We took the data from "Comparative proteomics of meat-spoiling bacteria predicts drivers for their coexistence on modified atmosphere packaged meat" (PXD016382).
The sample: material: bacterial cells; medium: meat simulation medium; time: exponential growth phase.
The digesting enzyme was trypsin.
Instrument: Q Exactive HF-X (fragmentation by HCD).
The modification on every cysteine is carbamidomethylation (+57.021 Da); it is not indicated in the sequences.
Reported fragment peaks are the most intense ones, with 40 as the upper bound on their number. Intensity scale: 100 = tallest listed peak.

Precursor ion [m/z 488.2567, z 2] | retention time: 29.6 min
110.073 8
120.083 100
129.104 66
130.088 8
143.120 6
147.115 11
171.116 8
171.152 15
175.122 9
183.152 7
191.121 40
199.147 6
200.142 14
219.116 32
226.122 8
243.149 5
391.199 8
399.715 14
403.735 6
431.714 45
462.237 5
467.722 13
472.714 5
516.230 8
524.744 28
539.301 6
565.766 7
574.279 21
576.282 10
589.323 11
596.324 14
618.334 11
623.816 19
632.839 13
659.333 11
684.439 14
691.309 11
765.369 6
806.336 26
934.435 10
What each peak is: [(175.122, "y1"), (183.152, "a2"), (431.714, "y7 2+"), (765.369, "y6")]
Peptide matches: {"IPM[Oxidation]SENIR": "probable"}
Mods: oxidation on M3
Elemental formula: C40H70N12O14S
Cleavages seen: 3 of 7
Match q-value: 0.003
Measured neutral mass: 974.499 Da
Order not shown by the fragments: M3-I7